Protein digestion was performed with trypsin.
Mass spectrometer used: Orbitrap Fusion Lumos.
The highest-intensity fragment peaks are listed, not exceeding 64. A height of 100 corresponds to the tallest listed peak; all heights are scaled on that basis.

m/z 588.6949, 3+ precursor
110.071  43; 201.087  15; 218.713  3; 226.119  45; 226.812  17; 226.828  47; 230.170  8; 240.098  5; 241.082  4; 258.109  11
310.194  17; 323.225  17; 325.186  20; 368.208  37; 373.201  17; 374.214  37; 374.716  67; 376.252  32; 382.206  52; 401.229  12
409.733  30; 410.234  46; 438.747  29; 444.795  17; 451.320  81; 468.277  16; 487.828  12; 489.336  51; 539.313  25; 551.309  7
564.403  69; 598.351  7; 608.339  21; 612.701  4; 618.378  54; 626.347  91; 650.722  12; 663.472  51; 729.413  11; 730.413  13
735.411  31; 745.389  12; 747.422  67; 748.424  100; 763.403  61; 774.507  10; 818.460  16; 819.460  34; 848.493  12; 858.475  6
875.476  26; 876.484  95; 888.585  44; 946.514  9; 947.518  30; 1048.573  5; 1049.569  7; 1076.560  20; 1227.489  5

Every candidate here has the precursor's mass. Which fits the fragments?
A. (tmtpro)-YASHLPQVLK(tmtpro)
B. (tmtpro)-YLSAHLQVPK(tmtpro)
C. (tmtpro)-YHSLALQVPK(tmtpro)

The answer is A.

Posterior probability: 99%
Annotated peaks:
- 876.484: b5+
- 626.347: b3+
- 451.320: y1+
- 564.403: y2+
- 763.403: b4+
- 382.206: b4++
- 663.472: y3+
- 226.119: int PQ
- 888.585: y5+
- 110.071: Imm-H
- 735.411: a4+
- 438.747: b5++
- 539.313: b2+
- 608.339: b3-H2O+
- 325.186: int PQV
- 444.795: y5++
- 373.201: b4-H2O++
- 468.277: b1+
- 848.493: a5+
- 745.389: b4-H2O+
- 774.507: y4-NH3+
- 598.351: a3+
- 551.309: b7++
- 858.475: b5-H2O+